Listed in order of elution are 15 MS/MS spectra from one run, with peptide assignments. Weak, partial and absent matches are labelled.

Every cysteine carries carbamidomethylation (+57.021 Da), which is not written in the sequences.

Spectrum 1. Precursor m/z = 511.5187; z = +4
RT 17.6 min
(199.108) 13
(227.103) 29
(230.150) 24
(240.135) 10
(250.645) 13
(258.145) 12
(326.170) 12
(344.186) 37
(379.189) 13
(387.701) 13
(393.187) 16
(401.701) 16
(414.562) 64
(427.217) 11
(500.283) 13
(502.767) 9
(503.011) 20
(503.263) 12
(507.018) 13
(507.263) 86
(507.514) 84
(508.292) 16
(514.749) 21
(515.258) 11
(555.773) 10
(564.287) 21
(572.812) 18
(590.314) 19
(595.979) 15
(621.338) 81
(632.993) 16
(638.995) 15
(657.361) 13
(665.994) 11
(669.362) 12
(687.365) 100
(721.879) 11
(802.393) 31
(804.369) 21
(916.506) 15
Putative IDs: {"KESKEEAPEVTKPSQVEK": 0.99}
Share of listed intensity explained: 84%
Ion assignments:
199.108	int PE-CO
227.103	int PE
230.150	a2
240.135	b2-H2O
258.145	b2
326.170	int PEV
344.186	y6(2+)
393.187	b7-NH3(2+)
401.701	b7(2+)
414.562	y11(3+)
427.217	int PEVT
507.018	parent-H2O(4+)
507.263	parent-NH3(4+)
507.514	parent-NH3(4+) 13C
508.292	y9(2+)
514.749	b9(2+)
555.773	b10-NH3(2+)
564.287	b10(2+)
572.812	y10(2+)
590.314	y5
595.979	y16(3+)
621.338	y11(2+)
632.993	b17(3+)
638.995	y17(3+)
669.362	y6-H2O
687.365	y6
802.393	b7
916.506	y8

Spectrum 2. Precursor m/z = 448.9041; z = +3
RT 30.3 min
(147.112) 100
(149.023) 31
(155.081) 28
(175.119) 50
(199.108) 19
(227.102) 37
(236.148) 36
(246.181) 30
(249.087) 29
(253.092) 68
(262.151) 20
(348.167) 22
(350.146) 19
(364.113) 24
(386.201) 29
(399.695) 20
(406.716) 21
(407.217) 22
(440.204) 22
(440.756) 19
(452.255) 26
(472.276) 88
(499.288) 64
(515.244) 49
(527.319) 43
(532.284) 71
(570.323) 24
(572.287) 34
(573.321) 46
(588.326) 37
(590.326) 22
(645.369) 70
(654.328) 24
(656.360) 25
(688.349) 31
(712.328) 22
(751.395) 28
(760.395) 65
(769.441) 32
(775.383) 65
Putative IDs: {"AKGEIASDTPEVK": 0.99}
Share of listed intensity explained: 32%
Ion assignments:
147.112	y1
246.181	y2
386.201	b4
472.276	y4
499.288	b5
570.323	b6
573.321	y5
688.349	y6
775.383	y7

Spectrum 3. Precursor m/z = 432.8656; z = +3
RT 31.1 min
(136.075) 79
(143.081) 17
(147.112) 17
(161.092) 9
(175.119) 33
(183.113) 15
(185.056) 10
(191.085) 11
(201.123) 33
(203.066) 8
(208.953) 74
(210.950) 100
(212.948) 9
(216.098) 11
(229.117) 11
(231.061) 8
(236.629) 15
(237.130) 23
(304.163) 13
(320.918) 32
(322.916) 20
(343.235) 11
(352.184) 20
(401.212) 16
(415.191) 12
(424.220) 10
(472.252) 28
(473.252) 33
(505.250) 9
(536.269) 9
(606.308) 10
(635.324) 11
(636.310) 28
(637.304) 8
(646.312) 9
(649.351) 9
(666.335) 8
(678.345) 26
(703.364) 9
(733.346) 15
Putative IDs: {"DDASELQHPER": 0.80}
Ion assignments:
175.119	y1
203.066	a2
231.061	b2
304.163	y2
401.212	y3
666.335	y5

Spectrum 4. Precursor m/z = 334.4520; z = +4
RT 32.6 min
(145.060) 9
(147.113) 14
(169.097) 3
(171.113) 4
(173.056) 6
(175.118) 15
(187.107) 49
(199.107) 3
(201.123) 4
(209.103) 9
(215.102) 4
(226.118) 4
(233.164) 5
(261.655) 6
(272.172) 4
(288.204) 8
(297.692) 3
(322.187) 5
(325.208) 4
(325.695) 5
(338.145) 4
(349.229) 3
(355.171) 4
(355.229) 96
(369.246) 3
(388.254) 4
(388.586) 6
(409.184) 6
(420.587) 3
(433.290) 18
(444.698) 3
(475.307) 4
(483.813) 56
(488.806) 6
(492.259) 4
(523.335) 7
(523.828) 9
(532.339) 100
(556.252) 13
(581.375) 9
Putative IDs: {"GDVPTKRPPVLR": 0.99}
Share of listed intensity explained: 76%
Ion assignments:
145.060	a2
171.113	int PT-CO
173.056	b2
175.118	y1
187.107	int DV-CO
199.107	int PT
215.102	int DV
288.204	y2
355.229	y9(3+)
369.246	y6(2+)
388.254	y10(3+)
433.290	y7(2+)
483.813	y8(2+)
523.335	y9-H2O(2+)
523.828	y9-NH3(2+)
532.339	y9(2+)
581.375	y5

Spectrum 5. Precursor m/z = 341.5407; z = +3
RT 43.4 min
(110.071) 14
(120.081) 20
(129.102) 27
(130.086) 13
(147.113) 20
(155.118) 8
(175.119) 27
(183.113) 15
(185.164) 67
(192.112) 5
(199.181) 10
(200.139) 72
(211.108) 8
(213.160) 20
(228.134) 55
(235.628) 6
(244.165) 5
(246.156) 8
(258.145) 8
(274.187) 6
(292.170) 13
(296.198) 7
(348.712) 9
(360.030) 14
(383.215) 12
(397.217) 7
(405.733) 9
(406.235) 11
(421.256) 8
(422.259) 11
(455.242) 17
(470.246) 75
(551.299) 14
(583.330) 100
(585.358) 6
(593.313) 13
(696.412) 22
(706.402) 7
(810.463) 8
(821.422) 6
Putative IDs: {"VLNIISHAR": 0.99}
Share of listed intensity explained: 67%
Ion assignments:
110.071	H immonium
175.119	y1
185.164	a2
192.112	y3(2+)
200.139	int LN-CO
213.160	b2
228.134	int LN
235.628	y4(2+)
246.156	y2
292.170	y5(2+)
348.712	y6(2+)
383.215	y3
397.217	y7-NH3(2+)
405.733	y7(2+)
470.246	y4
583.330	y5
696.412	y6
810.463	y7

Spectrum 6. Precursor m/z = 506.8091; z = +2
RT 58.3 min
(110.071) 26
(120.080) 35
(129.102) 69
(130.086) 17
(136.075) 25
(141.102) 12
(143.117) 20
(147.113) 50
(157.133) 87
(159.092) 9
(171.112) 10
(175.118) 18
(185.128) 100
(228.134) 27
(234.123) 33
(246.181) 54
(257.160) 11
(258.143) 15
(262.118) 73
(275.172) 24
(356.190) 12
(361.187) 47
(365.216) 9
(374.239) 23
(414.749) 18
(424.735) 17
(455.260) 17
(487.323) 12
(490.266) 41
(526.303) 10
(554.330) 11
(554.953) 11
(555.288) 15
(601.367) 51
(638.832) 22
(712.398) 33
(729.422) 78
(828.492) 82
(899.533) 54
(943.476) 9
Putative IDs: {"LAVQNLVQK": 0.99}
Share of listed intensity explained: 64%
Ion assignments:
129.102	y1-H2O
130.086	y1-NH3
143.117	int AV-CO
147.113	y1
157.133	a2
171.112	int AV
185.128	b2
228.134	int VQ
257.160	y2-H2O
258.143	y2-NH3
275.172	y2
356.190	int QNL
365.216	y6(2+)
374.239	y3
414.749	y7(2+)
455.260	int VQNL
487.323	y4
526.303	b5
601.367	y5
712.398	y6-NH3
729.422	y6
828.492	y7
899.533	y8

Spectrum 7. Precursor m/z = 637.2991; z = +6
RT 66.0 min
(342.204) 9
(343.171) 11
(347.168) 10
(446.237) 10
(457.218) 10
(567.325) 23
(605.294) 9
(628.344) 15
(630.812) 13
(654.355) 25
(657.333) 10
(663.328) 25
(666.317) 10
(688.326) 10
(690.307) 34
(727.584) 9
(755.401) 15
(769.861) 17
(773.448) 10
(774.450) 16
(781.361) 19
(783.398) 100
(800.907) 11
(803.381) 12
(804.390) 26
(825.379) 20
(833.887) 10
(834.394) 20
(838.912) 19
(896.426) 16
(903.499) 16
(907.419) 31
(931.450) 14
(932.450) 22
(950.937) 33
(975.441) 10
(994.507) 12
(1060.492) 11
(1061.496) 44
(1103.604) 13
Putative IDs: {"VVRPDSELGERPPEDNQSFQYDHEAFLGKEDSK": 0.90}
Share of listed intensity explained: 47%
Ion assignments:
343.171	int GER
567.325	b5
630.812	y11(2+)
654.355	b6
663.328	y6
688.326	y12(2+)
755.401	a7
769.861	y13(2+)
783.398	b7
825.379	y14-NH3(2+)
833.887	y14(2+)
838.912	b15(2+)
907.419	y15(2+)
950.937	y16(2+)
Probable co-eluting peptide: VLEQLDEVDGR/2 at m/z 636.82, with b3 342.204, y3 347.168, y4 446.237, y6 690.307, y7 803.381, y8 931.450, y9 1060.492

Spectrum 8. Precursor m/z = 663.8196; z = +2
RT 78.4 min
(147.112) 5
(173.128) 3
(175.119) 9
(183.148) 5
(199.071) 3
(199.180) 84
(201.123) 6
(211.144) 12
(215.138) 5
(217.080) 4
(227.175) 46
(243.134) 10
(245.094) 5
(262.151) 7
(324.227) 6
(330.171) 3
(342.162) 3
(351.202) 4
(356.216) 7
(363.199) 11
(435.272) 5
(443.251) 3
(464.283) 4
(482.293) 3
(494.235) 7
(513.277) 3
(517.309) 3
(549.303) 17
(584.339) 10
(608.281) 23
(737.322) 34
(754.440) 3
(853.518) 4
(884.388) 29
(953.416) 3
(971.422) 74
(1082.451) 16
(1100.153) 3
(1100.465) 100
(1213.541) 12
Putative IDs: {"LLESFENMTSR": 0.99}
Share of listed intensity explained: 82%
Ion assignments:
175.119	y1
199.071	int ES-H2O
199.180	a2
215.138	int LE-CO
217.080	int ES
227.175	b2
243.134	int LE
262.151	y2
356.216	b3
363.199	y3
443.251	b4
494.235	y4
608.281	y5
737.322	y6
884.388	y7
953.416	y8-H2O
971.422	y8
1082.451	y9-H2O
1100.465	y9
1213.541	y10

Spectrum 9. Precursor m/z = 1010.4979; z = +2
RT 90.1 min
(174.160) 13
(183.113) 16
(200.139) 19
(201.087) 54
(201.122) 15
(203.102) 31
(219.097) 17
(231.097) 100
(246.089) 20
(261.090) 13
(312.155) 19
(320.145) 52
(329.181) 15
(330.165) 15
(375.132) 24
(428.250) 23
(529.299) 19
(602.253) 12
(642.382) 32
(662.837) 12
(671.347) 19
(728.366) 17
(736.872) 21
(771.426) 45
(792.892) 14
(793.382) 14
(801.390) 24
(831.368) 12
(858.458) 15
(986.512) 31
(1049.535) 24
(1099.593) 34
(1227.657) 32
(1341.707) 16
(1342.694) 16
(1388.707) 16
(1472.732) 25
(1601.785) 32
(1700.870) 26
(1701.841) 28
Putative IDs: {"AKEVTLESQLQNMEVTEA": 0.99}
Share of listed intensity explained: 86%
Ion assignments:
183.113	b2-NH3
200.139	b2
201.087	y2-H2O
201.122	int VT
203.102	int TE-CO
219.097	y2
231.097	int TE
246.089	int NM
261.090	int ME
312.155	b3-NH3
320.145	y3
329.181	b3
330.165	int EVT
375.132	int NME
428.250	b4
529.299	b5
642.382	b6
662.837	b12-NH3(2+)
671.347	b12(2+)
728.366	b13-NH3(2+)
736.872	b13(2+)
771.426	b7
792.892	b14-NH3(2+)
801.390	b14(2+)
858.458	b8
986.512	b9
1099.593	b10
1227.657	b11
1341.707	b12
1472.732	b13
1601.785	b14
1700.870	b15

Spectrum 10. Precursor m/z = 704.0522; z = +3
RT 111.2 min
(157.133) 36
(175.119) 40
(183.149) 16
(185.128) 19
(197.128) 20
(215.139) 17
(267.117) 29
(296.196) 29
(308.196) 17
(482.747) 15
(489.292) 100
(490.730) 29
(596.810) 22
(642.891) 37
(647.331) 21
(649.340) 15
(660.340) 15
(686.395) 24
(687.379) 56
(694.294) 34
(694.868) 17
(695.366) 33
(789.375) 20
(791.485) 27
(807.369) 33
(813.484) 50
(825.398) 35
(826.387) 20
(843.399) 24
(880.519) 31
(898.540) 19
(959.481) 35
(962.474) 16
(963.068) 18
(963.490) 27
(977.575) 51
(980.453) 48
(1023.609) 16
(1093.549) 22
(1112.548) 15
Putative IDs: {"RLETVTLPLQGLEDLAADR": 0.90}
Share of listed intensity explained: 17%
Ion assignments:
175.119	y1
649.340	y12(2+)
660.340	y6
789.375	y7
813.484	b7
959.481	y9
1023.609	b9

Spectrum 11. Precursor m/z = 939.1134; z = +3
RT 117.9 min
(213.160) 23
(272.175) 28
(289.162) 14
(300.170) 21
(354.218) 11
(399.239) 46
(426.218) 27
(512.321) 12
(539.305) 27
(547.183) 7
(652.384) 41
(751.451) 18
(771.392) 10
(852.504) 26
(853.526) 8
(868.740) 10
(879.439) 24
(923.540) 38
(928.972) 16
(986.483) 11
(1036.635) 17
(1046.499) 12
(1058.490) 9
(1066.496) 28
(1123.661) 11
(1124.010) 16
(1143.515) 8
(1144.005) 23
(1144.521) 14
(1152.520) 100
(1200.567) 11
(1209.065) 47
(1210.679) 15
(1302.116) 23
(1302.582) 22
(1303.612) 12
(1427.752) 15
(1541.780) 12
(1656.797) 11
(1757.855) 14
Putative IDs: {"VLWLGDCDVTDNGCSSLATVLLHNR": 0.90}
Share of listed intensity explained: 89%
Ion assignments:
213.160	b2
272.175	int LW-CO
289.162	y2
300.170	int LW
399.239	b3
426.218	y3
512.321	b4
539.305	y4
652.384	y5
751.451	y6
771.392	y14(2+)
852.504	y7
879.439	y16(2+)
923.540	y8
928.972	y17(2+)
986.483	y18(2+)
1036.635	y9
1058.490	b9
1066.496	y19(2+)
1123.661	y10
1124.010	y20(2+)
1143.515	y21-H2O(2+)
1144.005	y21-NH3(2+)
1152.520	y21(2+)
1200.567	y22-NH3(2+)
1209.065	y22(2+)
1210.679	y11
1302.116	y23(2+)
1427.752	y13
1541.780	y14
1656.797	y15
1757.855	y16

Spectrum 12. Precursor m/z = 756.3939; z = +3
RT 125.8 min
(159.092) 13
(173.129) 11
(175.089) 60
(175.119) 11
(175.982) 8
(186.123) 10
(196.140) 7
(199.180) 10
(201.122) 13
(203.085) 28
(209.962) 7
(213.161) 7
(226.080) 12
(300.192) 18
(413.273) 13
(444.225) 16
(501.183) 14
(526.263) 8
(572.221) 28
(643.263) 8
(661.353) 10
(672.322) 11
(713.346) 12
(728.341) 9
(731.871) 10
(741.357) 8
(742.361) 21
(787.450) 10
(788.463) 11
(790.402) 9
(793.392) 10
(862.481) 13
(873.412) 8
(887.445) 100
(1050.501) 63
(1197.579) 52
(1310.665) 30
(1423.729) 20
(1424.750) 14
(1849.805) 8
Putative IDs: {"AMENVLSVLLFYPEDEAAKK": 0.90}
Share of listed intensity explained: 63%
Ion assignments:
173.129	int LS-CO
175.089	a2
201.122	int LS
203.085	b2
213.161	int VL
300.192	int VLS
413.273	int LSVL
444.225	y8(2+)
661.353	y6
728.341	b7-NH3
790.402	y7
887.445	y8
1050.501	y9
1197.579	y10
1310.665	y11
1423.729	y12

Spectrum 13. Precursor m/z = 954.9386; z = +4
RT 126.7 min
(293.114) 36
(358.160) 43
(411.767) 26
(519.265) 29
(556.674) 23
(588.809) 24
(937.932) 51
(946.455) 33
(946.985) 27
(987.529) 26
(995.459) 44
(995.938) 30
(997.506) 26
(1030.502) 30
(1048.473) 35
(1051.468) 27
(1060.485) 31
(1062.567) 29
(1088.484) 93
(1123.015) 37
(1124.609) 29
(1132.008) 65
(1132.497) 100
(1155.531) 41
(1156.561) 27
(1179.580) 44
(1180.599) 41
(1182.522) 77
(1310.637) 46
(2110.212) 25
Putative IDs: {"SGQNNSVFTLYELTSGEDTEDEEFHGLDEATLLR": 0.60}
Ion assignments:
293.114	int YE
358.160	int LDE
937.932	y16(2+)
987.529	y9
995.459	y17(2+)
1030.502	b10-H2O
1051.468	y18-NH3(2+)
1088.484	y19(2+)
1123.015	y20-H2O(2+)
1124.609	y10
1132.008	y20(2+)
1182.522	y21(2+)

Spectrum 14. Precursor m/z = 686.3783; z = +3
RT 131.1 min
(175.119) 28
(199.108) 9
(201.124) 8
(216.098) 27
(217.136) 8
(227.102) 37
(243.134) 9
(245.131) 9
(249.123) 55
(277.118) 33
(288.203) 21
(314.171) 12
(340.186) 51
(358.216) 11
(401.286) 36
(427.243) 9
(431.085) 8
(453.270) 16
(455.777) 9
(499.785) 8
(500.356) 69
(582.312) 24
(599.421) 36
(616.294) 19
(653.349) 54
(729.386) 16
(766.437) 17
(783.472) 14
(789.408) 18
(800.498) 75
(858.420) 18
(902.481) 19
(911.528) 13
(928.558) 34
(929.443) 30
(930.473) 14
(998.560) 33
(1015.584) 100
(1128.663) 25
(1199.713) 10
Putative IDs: {"FEPEILEAISQNSVVIIR": 0.99}
Share of listed intensity explained: 89%
Ion assignments:
175.119	y1
199.108	int EP-CO
201.124	int IS
216.098	int SQ
227.102	int EP
243.134	int EI
249.123	a2
277.118	b2
288.203	y2
314.171	int LEA
340.186	int PEI
401.286	y3
453.270	int PEIL
455.777	y8-H2O(2+)
499.785	y9-NH3(2+)
500.356	y4
582.312	int PEILE
599.421	y5
616.294	b5
653.349	int PEILEA
729.386	b6
783.472	y7-NH3
800.498	y7
858.420	b7
911.528	y8-NH3
928.558	y8
929.443	b8
998.560	y9-NH3
1015.584	y9
1128.663	y10
1199.713	y11

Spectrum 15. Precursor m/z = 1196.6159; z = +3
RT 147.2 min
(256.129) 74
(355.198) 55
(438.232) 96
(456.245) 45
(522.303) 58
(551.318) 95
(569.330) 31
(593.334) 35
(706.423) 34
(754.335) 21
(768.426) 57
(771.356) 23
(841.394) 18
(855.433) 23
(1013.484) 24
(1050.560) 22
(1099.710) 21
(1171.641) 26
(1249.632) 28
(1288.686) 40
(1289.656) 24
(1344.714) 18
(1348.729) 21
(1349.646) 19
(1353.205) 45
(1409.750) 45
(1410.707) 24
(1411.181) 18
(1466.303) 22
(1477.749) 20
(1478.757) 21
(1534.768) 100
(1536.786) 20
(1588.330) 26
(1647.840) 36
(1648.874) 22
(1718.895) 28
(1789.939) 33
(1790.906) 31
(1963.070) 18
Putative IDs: {"[Acetyl]-AAAVTLQASPTASATATATAAALGEVEDEGLLASLFR": 0.90}
Share of listed intensity explained: 63%
Ion assignments:
256.129	b3
355.198	b4
438.232	b5-H2O
456.245	b5
522.303	y4
551.318	b6-H2O
569.330	b6
593.334	y5
706.423	y6
768.426	b8
1249.632	y11
1348.729	y12
1410.707	y29(2+)
1477.749	y13
1478.757	y13 13C
1534.768	y14
1647.840	y15
1718.895	y16
1789.939	y17

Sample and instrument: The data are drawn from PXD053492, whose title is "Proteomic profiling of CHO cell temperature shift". The sample material stems from Cricetulus griseus. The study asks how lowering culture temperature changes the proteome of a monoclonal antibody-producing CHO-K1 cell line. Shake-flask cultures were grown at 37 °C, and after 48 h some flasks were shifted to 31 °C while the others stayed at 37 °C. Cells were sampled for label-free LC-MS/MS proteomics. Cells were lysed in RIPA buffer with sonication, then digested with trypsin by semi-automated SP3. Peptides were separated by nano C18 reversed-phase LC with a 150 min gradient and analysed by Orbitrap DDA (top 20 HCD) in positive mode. Sample details: strain: CHO-K1 (monoclonal antibody producing); material: cells; medium: SFM-II; treatment: 37 °C (no shift). Proteins were digested with trypsin. Instrument: Orbitrap Eclipse; fragmentation: HCD.